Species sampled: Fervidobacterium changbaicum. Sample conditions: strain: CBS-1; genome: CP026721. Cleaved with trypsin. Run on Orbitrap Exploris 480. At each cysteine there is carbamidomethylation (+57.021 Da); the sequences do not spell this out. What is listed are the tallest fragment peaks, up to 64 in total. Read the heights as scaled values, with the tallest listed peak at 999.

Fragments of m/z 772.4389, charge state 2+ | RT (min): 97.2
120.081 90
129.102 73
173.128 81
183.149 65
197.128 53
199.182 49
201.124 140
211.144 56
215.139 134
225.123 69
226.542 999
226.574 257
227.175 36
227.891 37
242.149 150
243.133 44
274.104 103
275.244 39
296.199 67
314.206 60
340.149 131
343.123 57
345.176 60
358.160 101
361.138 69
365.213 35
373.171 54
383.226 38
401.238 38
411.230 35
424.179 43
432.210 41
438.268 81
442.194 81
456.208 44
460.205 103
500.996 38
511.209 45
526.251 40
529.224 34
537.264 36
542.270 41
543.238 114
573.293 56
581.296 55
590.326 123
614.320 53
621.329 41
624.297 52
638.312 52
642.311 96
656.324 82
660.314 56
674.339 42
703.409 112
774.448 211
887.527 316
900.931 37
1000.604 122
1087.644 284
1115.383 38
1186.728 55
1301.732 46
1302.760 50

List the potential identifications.
1. ELDVSIIALSQLSR - 0.99

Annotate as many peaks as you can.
[(215.139, "a2"), (225.123, "b2-H2O"), (243.133, "b2"), (314.206, "internal SII"), (340.149, "b3-H2O"), (358.160, "b3"), (526.251, "b5-H2O"), (573.293, "y5-NH3"), (590.326, "y5"), (703.409, "y6"), (774.448, "y7"), (887.527, "y8"), (1000.604, "y9"), (1087.644, "y10"), (1301.732, "y12")]

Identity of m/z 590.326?
The ion y5 gives the peak at m/z 590.326; it corresponds to the last 5 residues (SQLSR), charge 1+.